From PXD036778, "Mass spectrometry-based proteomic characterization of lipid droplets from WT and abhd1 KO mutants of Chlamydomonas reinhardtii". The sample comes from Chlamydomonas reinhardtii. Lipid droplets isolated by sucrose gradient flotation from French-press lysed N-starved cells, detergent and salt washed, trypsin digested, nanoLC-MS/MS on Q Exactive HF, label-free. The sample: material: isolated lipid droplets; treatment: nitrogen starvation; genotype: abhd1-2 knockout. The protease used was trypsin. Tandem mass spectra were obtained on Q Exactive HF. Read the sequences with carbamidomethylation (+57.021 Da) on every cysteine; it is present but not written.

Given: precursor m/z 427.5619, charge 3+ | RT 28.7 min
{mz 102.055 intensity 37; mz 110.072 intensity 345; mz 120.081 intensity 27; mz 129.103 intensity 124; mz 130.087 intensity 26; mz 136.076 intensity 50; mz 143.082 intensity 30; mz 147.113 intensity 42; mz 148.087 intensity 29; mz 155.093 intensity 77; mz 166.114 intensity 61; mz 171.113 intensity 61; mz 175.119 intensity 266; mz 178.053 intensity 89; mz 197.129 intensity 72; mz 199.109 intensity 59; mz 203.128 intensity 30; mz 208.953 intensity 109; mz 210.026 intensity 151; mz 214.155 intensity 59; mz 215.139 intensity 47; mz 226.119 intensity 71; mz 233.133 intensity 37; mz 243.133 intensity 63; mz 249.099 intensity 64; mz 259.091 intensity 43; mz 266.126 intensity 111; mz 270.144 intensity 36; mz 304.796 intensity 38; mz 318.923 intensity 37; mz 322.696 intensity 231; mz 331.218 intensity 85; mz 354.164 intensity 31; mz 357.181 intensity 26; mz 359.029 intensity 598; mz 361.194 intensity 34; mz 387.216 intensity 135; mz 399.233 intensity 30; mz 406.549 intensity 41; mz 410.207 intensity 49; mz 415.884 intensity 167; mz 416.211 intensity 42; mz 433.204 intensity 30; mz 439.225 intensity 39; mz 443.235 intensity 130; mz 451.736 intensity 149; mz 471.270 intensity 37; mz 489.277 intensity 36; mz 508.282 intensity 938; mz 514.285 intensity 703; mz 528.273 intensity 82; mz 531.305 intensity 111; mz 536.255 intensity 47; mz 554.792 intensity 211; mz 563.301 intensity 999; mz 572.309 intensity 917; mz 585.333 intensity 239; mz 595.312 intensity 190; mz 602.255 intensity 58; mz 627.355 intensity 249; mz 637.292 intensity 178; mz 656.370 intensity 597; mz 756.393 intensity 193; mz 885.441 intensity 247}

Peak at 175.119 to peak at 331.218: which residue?
The gap amounts to 156.099; the matching residue is arginine (R) at residue mass 156.101.

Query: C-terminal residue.
The residue is arginine (R).

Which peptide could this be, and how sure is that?
HQLEELAERR, near certain

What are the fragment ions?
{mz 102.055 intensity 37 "imm E"; mz 110.072 intensity 345 "imm H"; mz 120.081 intensity 27 "unknown"; mz 129.103 intensity 124 "unknown"; mz 130.087 intensity 26 "unknown"; mz 136.076 intensity 50 "unknown"; mz 143.082 intensity 30 "unknown"; mz 147.113 intensity 42 "unknown"; mz 148.087 intensity 29 "unknown"; mz 155.093 intensity 77 "unknown"; mz 166.114 intensity 61 "y2^2"; mz 171.113 intensity 61 "unknown"; mz 175.119 intensity 266 "y1"; mz 178.053 intensity 89 "unknown"; mz 197.129 intensity 72 "unknown"; mz 199.109 intensity 59 "unknown"; mz 203.128 intensity 30 "unknown"; mz 208.953 intensity 109 "unknown"; mz 210.026 intensity 151 "unknown"; mz 214.155 intensity 59 "unknown"; mz 215.139 intensity 47 "int(LE-28)"; mz 226.119 intensity 71 "unknown"; mz 233.133 intensity 37 "unknown"; mz 243.133 intensity 63 "int(LE)"; mz 249.099 intensity 64 "b2-17"; mz 259.091 intensity 43 "int(EE)"; mz 266.126 intensity 111 "b2"; mz 270.144 intensity 36 "unknown"; mz 304.796 intensity 38 "unknown"; mz 318.923 intensity 37 "unknown"; mz 322.696 intensity 231 "y5^2"; mz 331.218 intensity 85 "y2"; mz 354.164 intensity 31 "unknown"; mz 357.181 intensity 26 "unknown"; mz 359.029 intensity 598 "unknown"; mz 361.194 intensity 34 "b3-18"; mz 387.216 intensity 135 "y6^2"; mz 399.233 intensity 30 "unknown"; mz 406.549 intensity 41 "unknown"; mz 410.207 intensity 49 "unknown"; mz 415.884 intensity 167 "unknown"; mz 416.211 intensity 42 "unknown"; mz 433.204 intensity 30 "unknown"; mz 439.225 intensity 39 "unknown"; mz 443.235 intensity 130 "y3-17"; mz 451.736 intensity 149 "y7^2"; mz 471.270 intensity 37 "unknown"; mz 489.277 intensity 36 "unknown"; mz 508.282 intensity 938 "y8^2"; mz 514.285 intensity 703 "unknown"; mz 528.273 intensity 82 "unknown"; mz 531.305 intensity 111 "y4"; mz 536.255 intensity 47 "unknown"; mz 554.792 intensity 211 "unknown"; mz 563.301 intensity 999 "y9-18^2"; mz 572.309 intensity 917 "y9^2"; mz 585.333 intensity 239 "unknown"; mz 595.312 intensity 190 "unknown"; mz 602.255 intensity 58 "unknown"; mz 627.355 intensity 249 "y5-17"; mz 637.292 intensity 178 "b5"; mz 656.370 intensity 597 "unknown"; mz 756.393 intensity 193 "y6-17"; mz 885.441 intensity 247 "y7-17"}

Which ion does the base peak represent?
The peak at m/z 563.301 is assigned to y9-18^2, which represents the last 9 residues (QLEELAERR), charge 2+ after loss of water.

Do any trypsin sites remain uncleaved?
1 found, after R9.

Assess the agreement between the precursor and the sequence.
A theoretical m/z of 427.5617 puts the error at +0.4 ppm.

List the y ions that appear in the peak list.
y1, y2, y4, y5, y6, y7, y8 and y9.